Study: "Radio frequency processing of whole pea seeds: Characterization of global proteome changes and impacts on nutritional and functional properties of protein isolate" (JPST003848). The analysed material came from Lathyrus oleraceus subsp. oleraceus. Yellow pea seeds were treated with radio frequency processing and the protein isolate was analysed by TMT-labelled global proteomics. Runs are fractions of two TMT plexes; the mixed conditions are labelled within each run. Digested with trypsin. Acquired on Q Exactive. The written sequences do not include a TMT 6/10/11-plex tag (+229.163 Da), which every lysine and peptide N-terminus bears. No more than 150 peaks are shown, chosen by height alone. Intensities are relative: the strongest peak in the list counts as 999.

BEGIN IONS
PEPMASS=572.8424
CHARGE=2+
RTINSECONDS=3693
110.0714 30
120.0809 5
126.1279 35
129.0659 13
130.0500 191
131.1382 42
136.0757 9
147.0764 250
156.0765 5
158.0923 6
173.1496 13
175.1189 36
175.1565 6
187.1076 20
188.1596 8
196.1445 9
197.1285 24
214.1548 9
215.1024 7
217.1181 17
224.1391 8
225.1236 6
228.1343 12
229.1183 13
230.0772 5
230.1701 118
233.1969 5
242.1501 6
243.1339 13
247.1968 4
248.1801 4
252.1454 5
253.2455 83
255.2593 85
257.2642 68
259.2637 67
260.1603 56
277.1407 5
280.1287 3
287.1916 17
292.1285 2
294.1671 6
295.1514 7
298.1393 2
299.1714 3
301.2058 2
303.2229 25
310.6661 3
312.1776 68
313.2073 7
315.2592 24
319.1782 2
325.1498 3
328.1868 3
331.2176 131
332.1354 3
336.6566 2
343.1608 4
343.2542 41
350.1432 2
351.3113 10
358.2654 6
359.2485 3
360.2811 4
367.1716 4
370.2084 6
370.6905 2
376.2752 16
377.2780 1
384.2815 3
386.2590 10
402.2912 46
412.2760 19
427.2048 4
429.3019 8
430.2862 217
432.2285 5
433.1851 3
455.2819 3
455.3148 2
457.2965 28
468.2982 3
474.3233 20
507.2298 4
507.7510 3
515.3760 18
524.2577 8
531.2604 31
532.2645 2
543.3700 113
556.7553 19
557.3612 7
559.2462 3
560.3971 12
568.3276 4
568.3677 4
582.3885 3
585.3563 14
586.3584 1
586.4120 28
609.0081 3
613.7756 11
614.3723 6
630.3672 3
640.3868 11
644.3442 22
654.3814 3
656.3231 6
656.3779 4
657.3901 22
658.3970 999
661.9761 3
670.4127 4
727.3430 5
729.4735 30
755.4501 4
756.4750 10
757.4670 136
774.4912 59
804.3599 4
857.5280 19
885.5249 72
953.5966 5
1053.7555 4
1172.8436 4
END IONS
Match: TVIDVQIQ, confident
Mods: only the fixed ones; Calculated mass: 1143.6702 Da; Backbone bonds with an ion: 7 of 7; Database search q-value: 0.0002; Order not shown by the fragments: none
Annotation: 126.1279 reporter ion, 129.0659 y1-H2O, 131.1382 reporter ion, 147.0764 y1, 187.1076 internal-DV-CO, 215.1024 internal-DV, 228.1343 internal-VQ, 229.1183 internal-ID, 230.1701 whole tag, 242.1501 y2-H2O, 243.1339 y2-NH3, 260.1603 y2, 303.2229 a1, 328.1868 internal-VID, 331.2176 b1, 343.1608 internal-DVQ, 370.2084 y3-H2O, 402.2912 a2, 412.2760 b2-H2O, 430.2862 b2, 515.3760 a3, 543.3700 b3, 640.3868 b4-H2O, 658.3970 b4, 729.4735 a5, 757.4670 b5, 857.5280 a6, 885.5249 b6